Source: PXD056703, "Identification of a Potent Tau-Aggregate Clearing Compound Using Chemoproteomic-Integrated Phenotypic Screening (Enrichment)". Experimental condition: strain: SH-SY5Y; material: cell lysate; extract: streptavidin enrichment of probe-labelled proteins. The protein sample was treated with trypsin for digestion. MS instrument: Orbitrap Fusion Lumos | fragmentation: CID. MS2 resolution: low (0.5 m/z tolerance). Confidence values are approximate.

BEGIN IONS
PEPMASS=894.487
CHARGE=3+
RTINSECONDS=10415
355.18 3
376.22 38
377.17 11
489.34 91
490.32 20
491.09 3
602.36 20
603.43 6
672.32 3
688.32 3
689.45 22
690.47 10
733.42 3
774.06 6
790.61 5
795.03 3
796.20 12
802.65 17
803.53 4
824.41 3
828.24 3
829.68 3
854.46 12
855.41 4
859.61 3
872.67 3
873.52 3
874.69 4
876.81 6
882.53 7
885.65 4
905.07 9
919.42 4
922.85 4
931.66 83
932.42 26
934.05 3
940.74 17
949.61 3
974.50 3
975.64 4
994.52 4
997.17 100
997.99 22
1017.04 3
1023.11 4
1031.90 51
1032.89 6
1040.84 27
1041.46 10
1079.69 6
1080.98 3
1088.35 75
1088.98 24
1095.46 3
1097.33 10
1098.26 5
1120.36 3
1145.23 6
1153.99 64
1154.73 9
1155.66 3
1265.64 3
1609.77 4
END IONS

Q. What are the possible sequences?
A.
* AVSDASAGDYGSAIETLVTAISLIK[+229.1629], firm

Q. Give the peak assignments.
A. 355.18 b4-H2O | 376.22 y1 | 377.17 y1 isotope | 489.34 y2 | 490.32 y2 isotope | 602.36 y3 or b7 | 689.45 y4 | 690.47 y4 isotope | 802.65 y5 | 803.53 y5 isotope | 854.46 b18++ | 905.07 b19++ | 919.42 b10-H2O | 931.66 b20-H2O++ | 940.74 b20++ | 974.50 y7 | 994.52 b11 | 997.17 b21++ | 1040.84 y18++ or b22++ | 1088.35 b23-H2O++ | 1097.33 b23++ | 1153.99 b24++ | 1265.64 b14

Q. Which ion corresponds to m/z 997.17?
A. Assignment for m/z 997.17: b21++, i.e. the first 21 residues (AVSDASAGDYGSAIETLVTAI), charge 2+.

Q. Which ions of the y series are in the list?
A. y1, y2, y4, y5 and y7.